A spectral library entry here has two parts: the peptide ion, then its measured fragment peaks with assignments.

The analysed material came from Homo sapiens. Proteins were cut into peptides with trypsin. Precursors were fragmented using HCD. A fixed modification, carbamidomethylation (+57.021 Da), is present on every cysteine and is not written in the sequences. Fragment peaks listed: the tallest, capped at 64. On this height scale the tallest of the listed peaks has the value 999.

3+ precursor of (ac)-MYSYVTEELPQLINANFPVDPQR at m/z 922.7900
120.081 274 [imm(F)]
129.103 185
130.066 77
130.087 66
136.076 271 [imm(Y)]
147.113 122
159.092 122
169.134 67 [int(PV-CO)]
173.129 62 [int(VT-CO)]
175.120 222 [y1]
183.150 73 [int(LP-CO)]
185.166 64
186.089 66 [int(NA)]
187.144 64
197.129 82 [int(PV)]
198.125 55 [int(PQ-CO)]
199.181 96 [int(LI-CO)]
201.123 74 [int(VT)]
211.145 62 [int(LP)]
215.140 97
226.119 310 [int(PQ)]
227.176 57 [int(LI)]
228.135 58 [int(IN)]
244.166 61
339.205 152 [int(LPQ)]
400.231 999 [y3]
443.288 59
507.252 81
515.260 104 [y4]
521.204 92
587.226 63 [b4]
673.372 83
686.297 114 [b5]
692.321 93
711.381 671 [y6]
748.864 68
768.381 101
788.395 124
805.414 56
841.414 58 [y7-NH3]
858.453 194 [y7]
916.409 83
955.464 58 [y8-NH3]
972.496 248 [y8]
974.489 60
999.478 59
1013.508 161
1043.539 147 [y9]
1045.423 223 [b8]
1082.515 98
1107.579 57
1108.560 61
1130.525 72
1132.547 61
1140.536 113 [y10-NH3]
1157.574 324 [y10]
1158.536 433
1159.523 272
1195.601 74
1270.658 101 [y11]
1383.639 79 [b11]
1384.663 84
1496.707 63 [b12]
1609.851 64
P(correct): 0.99